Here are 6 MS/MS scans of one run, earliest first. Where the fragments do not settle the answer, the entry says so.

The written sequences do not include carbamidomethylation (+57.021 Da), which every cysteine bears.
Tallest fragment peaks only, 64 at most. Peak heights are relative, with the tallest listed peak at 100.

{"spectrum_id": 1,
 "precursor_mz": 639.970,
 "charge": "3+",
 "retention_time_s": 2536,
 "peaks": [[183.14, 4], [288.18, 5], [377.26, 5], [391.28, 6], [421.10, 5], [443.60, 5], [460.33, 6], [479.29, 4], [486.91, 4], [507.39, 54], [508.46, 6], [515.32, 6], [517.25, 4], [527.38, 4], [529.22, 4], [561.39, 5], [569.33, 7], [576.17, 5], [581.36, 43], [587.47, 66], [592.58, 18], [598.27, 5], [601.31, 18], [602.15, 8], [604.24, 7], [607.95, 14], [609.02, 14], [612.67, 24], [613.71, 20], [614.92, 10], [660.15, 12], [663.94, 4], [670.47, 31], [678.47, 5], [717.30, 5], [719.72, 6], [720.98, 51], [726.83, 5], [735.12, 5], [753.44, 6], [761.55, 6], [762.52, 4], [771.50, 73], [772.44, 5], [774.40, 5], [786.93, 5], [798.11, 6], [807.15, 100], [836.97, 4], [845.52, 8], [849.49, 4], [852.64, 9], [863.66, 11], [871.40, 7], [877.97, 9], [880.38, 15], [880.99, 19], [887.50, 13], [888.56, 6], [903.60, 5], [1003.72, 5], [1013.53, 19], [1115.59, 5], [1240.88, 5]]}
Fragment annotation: {"1013.53": "y8", "507.39": "y8(2+)", "592.58": "y10(2+)", "670.47": "y12(2+)", "720.98": "y13(2+)", "771.50": "y14(2+)", "807.15": "y15(2+)", "880.38": "y16(2+)", "587.47": "y16(3+)", "377.26": "b4", "678.47": "b7", "288.18": "b3-H2O", "660.15": "b7-H2O", "717.30": "b8-H2O", "887.50": "b10-H2O", "581.36": "b12(2+) or y16-H2O(3+)", "888.56": "b10-H2O+i"}
Proposed peptide: GTM[+15.9949]ATTVGGLPCQAWSHK
Match probability: 90%

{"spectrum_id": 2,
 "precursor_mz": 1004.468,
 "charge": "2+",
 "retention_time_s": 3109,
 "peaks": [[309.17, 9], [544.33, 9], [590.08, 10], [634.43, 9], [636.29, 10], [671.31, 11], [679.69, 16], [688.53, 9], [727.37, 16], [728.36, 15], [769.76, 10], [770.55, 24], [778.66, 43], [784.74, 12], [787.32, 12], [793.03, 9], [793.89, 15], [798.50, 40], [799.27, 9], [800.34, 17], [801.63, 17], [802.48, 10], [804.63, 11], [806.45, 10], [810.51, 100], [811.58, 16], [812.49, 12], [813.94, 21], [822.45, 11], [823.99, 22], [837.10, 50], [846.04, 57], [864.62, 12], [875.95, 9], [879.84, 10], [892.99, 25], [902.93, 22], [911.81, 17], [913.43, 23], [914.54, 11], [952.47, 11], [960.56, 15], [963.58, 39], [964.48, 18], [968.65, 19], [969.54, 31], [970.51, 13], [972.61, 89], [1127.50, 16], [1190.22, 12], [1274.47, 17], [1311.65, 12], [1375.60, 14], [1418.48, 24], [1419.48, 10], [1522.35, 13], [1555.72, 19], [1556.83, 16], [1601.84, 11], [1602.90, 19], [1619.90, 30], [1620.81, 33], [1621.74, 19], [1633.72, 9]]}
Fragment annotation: {"727.37": "y7", "798.50": "y8", "913.43": "y9", "1127.50": "y11", "1274.47": "y12", "1375.60": "y13", "688.53": "y13(2+)", "1619.90": "y15", "810.51": "y15(2+)", "911.81": "y17(2+)", "1633.72": "b15", "1601.84": "y15-H2O", "837.10": "y16-H2O(2+) or b16-H2O(2+)", "846.04": "y16(2+) or b16(2+)", "914.54": "y9+i", "1620.81": "y15+i"}
Proposed peptide: SVMAPFTM[+15.9949]TIDAHTNGNGK
Match probability: 99%

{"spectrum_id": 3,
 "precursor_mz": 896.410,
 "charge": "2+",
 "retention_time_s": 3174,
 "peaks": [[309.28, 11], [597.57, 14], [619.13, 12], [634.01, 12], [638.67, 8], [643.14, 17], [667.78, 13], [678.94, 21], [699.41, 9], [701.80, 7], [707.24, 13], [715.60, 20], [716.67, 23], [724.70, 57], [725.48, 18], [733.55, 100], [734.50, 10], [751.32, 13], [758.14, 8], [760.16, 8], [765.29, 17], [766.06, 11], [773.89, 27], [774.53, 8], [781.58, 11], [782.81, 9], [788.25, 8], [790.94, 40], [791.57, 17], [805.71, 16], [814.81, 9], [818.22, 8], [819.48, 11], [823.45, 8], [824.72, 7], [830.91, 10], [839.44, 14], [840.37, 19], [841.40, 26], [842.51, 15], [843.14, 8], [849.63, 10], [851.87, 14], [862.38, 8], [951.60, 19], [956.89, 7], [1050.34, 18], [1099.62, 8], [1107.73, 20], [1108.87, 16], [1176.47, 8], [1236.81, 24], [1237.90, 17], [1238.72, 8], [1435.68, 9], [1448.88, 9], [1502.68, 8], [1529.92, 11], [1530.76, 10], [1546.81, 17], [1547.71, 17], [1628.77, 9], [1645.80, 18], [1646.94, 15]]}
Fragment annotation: {"951.60": "y7", "1107.73": "y8", "1236.81": "y9", "619.13": "y9(2+)", "733.55": "y11(2+)", "790.94": "y12(2+)", "839.44": "y13(2+)", "841.40": "b7", "1546.81": "b12", "773.89": "b12(2+)", "1645.80": "b13", "309.28": "b3-H2O", "823.45": "b7-H2O", "1628.77": "b13-NH3", "724.70": "b11(2+) or y11-H2O(2+)", "842.51": "b7+i", "1108.87": "y8+i", "1237.90": "y9+i", "1547.71": "b12+i", "1646.94": "b13+i"}
Proposed peptide: NPDNDERPWCYVVK
Match probability: 99%

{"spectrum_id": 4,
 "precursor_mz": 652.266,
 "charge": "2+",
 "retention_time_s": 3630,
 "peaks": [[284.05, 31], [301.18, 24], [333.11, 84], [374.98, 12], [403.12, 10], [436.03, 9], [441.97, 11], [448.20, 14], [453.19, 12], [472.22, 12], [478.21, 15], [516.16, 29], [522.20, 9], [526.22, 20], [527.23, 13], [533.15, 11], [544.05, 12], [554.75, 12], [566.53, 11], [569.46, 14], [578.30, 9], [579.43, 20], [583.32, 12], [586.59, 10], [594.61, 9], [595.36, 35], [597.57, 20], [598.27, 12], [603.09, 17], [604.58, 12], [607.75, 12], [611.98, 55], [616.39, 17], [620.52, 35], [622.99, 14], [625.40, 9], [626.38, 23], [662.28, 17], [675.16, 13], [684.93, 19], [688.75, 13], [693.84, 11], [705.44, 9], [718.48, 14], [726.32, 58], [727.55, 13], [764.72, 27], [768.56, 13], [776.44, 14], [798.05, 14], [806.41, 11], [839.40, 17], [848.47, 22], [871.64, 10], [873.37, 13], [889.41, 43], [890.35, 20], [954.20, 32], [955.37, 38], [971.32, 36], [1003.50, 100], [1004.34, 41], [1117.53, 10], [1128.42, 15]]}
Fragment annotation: {"333.11": "y2", "448.20": "y3", "595.36": "y4", "726.32": "y5", "889.41": "y6", "1003.50": "y7", "1117.53": "y8", "301.18": "b2", "578.30": "b4", "971.32": "b7", "284.05": "b2-NH3", "839.40": "b6-NH3", "890.35": "y6+i", "1004.34": "y7+i"}
Proposed peptide: WNNYMM[+15.9949]DWK
Match probability: 55%
Close rivals: WNNYM[+15.9949]MDWK [45%]

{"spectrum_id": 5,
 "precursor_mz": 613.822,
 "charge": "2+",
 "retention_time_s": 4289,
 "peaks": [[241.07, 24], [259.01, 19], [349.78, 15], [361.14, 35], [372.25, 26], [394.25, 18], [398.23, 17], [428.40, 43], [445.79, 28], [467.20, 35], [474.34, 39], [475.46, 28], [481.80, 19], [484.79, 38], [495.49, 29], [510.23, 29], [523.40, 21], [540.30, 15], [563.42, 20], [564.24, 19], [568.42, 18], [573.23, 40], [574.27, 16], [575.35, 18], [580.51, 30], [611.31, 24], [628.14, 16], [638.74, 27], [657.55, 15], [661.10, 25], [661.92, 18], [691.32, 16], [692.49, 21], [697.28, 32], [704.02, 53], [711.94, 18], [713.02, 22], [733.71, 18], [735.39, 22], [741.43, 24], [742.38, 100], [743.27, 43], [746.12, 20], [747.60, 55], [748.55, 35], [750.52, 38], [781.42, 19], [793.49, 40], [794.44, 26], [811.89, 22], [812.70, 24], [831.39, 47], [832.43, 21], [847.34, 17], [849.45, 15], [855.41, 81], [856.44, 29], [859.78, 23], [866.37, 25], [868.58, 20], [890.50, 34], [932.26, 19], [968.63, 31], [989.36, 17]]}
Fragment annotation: {"361.14": "y2", "474.34": "y3", "611.31": "y4", "742.38": "y5", "855.41": "y6", "428.40": "y6(2+)", "968.63": "y7", "484.79": "y7(2+)", "259.01": "b2", "372.25": "b3", "866.37": "b7", "241.07": "b2-H2O", "467.20": "b4-H2O", "735.39": "b6-H2O", "743.27": "y5+i", "856.44": "y6+i"}
Proposed peptide: EEILMHLWR
Match probability: 99%

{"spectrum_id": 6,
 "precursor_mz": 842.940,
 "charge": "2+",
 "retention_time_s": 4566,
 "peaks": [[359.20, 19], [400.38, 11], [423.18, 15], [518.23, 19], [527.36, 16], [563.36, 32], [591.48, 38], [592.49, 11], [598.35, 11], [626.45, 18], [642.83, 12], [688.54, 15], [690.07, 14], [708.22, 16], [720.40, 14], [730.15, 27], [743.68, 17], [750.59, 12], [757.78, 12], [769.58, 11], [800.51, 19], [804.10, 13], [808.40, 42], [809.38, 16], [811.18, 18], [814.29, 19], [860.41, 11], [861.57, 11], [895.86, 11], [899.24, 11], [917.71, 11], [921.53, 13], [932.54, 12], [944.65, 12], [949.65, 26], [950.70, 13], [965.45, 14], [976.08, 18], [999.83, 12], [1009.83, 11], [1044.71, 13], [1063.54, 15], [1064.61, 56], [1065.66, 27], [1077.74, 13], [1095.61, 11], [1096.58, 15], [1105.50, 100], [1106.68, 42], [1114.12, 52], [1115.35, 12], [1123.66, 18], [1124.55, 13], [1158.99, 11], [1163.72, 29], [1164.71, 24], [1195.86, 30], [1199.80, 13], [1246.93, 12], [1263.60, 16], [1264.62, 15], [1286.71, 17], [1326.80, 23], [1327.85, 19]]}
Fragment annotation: {"527.36": "y4", "626.45": "y5", "949.65": "y8", "1064.61": "y9", "1163.72": "y10", "1326.80": "y11", "359.20": "b3", "950.70": "y8+i", "1065.66": "y9+i", "1164.71": "y10+i", "1327.85": "y11+i"}
Proposed peptide: NLMYVDIPIVDHQK
Match probability: 90%

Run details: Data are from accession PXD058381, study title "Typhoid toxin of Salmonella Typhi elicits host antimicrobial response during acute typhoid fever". Species: Homo sapiens. Plasma proteomics of human participants challenged with wild-type toxigenic or toxin-negative Salmonella Typhi, compared with uninfected baseline samples. The study asks which host proteins are released in response to typhoid toxin during bacteraemia. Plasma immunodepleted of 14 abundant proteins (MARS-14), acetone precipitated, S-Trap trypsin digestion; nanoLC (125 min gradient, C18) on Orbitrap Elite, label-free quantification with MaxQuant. Recorded for this sample: material: blood plasma, immunodepleted of 14 abundant proteins. The enzyme used for digestion was trypsin. Instrument = LTQ Orbitrap Elite; fragmentation = CID. Low-resolution MS/MS; allow 0.5 m/z on fragment masses.